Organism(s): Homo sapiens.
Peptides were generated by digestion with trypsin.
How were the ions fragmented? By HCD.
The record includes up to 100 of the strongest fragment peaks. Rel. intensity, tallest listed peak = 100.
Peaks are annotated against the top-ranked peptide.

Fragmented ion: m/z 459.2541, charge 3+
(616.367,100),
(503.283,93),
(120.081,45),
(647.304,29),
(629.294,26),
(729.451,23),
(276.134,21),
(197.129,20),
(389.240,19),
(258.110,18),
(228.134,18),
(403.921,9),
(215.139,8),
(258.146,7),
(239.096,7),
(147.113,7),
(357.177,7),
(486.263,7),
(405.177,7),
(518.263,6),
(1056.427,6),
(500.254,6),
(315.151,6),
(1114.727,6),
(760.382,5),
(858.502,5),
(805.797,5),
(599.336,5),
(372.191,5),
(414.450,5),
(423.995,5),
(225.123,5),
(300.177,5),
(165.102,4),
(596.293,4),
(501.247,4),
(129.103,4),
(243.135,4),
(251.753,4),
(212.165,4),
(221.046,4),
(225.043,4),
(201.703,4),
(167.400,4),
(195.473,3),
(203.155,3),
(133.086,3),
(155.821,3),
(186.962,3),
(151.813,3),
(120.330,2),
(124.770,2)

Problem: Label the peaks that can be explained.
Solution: 120.081 (imm. F) | 129.103 (y1-18) | 147.113 (y1) | 215.139 (a2) | 225.123 (b2-18) | 228.134 (internal LN) | 243.135 (b2) | 258.110 (internal QE) | 258.146 (y2-18) | 276.134 (internal FQ) | 300.177 (y5-17(2+)) | 357.177 (internal NLE) | 372.191 (b3-18) | 389.240 (y3) | 405.177 (internal FQE) | 500.254 (b4-18) | 503.283 (y4) | 518.263 (b4) | 599.336 (y5-17) | 616.367 (y5) | 629.294 (b5-18) | 647.304 (b5) | 729.451 (y6) | 760.382 (b6) | 858.502 (y7)

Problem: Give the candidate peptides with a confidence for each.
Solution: ELFQELLNLEK, very strong, 99%

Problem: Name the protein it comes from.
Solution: GTP-binding protein Di-Ras2 (DIRAS2, Q96HU8), residues 160 to 170.

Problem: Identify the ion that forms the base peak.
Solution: Peak m/z 616.367 -> y5: the last 5 residues (LNLEK), charge 1+.

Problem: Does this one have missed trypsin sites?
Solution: Zero.

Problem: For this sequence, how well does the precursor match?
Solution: Expected m/z 459.2538; deviation +0.7 ppm.